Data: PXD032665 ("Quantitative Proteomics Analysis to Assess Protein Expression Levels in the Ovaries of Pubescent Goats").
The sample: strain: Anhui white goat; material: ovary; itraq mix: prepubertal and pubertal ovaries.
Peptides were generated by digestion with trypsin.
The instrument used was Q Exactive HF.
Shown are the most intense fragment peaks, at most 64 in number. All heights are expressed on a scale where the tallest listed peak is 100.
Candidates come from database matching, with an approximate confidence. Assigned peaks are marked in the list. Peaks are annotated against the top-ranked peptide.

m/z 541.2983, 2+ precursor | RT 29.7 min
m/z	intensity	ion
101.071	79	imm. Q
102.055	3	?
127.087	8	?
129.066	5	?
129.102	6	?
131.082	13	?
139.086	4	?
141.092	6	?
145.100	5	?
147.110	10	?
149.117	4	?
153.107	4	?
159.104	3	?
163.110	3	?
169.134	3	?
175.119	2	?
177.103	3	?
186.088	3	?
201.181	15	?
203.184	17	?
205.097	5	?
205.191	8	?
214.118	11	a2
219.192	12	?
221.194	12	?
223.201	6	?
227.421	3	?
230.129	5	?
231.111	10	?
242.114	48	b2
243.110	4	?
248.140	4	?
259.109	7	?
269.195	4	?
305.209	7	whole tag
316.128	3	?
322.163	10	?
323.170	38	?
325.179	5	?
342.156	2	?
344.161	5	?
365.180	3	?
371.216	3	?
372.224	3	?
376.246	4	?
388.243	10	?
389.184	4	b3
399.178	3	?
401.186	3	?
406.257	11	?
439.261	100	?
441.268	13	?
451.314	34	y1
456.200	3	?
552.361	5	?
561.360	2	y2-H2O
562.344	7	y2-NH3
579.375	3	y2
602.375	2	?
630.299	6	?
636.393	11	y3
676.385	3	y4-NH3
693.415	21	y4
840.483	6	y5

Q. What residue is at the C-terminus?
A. Lysine, written K.

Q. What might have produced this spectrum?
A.
#1 [Acetyl]-AQFGGQK[iTRAQ8plex] (prob. 99%)

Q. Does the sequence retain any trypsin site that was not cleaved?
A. No site was missed.

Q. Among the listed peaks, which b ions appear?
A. b2 and b3.

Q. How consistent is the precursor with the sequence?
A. The error is -4.6 ppm, given a calculated m/z of 541.3008.